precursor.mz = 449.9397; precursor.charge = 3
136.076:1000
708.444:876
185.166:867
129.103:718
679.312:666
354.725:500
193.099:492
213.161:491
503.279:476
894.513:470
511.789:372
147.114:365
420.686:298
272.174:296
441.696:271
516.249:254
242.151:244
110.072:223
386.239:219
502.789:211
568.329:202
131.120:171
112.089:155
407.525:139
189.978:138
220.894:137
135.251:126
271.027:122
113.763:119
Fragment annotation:
- 129.103: y_1-H2O
- 147.114: y_1
- 185.166: a_2
- 213.161: b_2
- 242.151: internal IQ
- 354.725: y_7++
- 386.239: y_4
- 502.789: y_10-H2O++
- 503.279: y_10-NH3++
- 511.789: y_10++
- 568.329: y_11++
- 708.444: y_7
- 894.513: y_9
Suggested sequence: IVIQGEPPKPAAK (99%)
Calculated mass: 1346.7922 Da
Error: +3.8 ppm
Intensity explained: 57%
Protein match: SnoaL-like domain-containing protein (C3Y92_01525, A0A4P6HJK9)
Residues: 207-219
Measured neutral mass: 1346.797 Da

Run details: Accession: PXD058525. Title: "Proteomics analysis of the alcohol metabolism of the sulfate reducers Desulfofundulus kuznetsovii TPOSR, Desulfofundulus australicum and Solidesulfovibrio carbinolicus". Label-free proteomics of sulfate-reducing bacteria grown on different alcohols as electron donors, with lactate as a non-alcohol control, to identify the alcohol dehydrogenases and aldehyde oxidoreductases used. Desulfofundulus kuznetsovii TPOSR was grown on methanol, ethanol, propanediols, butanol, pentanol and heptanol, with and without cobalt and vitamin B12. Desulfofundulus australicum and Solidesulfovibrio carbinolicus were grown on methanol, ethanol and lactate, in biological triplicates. The sample: material: cells; genotype: wild type; treatment: electron donor: ethanol; dose: 20 mM; medium: sulfate basal medium with cobalt and vitamin B12; time: mid-exponential phase. The protease used was trypsin. MS2 spectra: HCD, acquired on Orbitrap Exploris 480.